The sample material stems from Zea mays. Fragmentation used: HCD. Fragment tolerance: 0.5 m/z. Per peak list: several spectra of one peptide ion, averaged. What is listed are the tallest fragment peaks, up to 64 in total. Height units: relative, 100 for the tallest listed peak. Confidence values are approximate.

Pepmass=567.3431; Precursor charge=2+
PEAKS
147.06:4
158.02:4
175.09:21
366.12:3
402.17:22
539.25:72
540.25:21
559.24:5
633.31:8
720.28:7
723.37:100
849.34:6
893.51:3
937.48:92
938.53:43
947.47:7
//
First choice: VPTLAIHLNR
Chance of being right: 99%
Modifications: none
Monoisotopic mass: 1132.6717 Da
Intensity explained: 91%
Backbone bonds with an ion: 5 of 9
Peaks accounted for: {"158.02": "y1-NH3", "175.09": "y1", "402.17": "y3", "539.25": "y4", "540.25": "y4 13C", "559.24": "precursor-NH3++", "723.37": "y6", "937.48": "y8", "938.53": "y8 13C"}